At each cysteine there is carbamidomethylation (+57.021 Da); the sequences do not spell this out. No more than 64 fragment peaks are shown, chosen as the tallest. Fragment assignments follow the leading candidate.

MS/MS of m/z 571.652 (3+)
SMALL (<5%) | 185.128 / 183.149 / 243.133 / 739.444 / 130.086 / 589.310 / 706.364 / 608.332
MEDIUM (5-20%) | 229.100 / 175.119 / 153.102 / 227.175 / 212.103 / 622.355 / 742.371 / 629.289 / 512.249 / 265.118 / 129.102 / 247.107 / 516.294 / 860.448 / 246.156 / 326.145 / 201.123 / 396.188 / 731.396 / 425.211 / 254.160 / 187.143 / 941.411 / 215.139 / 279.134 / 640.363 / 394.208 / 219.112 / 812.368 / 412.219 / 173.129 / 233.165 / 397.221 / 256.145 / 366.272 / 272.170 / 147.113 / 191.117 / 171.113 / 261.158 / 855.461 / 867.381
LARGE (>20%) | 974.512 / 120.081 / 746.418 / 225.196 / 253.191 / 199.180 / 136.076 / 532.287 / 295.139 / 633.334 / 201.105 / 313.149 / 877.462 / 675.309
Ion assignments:
  279.134 y2
  532.287 y4
  633.334 y5
  746.418 y6
  877.462 y7
  974.512 y8
  227.175 b2
  640.363 b6
  739.444 b7
  622.355 b6-H2O
  199.180 a2
  295.139 int. TPN-H2O
  313.149 int. TPN
  412.219 int. PNTV
  136.076 immonium Y
Peptide call: IITPNTVPMLTPRPY, probability 0.99
Chemical formula: C79H129N19O21S
Calculated mass: 1711.9331 Da
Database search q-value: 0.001
Protein: LIM and calponin homology domains-containing protein 1 (Limch1, Q3UH68)
Specificity: one end was not made by the enzyme

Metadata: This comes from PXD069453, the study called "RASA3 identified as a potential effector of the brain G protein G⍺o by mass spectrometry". Biological source: Mus musculus. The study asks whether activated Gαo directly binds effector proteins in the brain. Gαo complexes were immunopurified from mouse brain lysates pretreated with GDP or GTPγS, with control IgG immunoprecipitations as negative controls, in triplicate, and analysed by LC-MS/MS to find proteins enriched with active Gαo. Conditions of this sample: material: whole brain lysate immunoprecipitate; treatment: anti-Gαo IP, GDP; dose: 100 µM nucleotide; extract: gel plug in-gel tryptic digest. The protease used was trypsin. Instrument = Q Exactive Plus.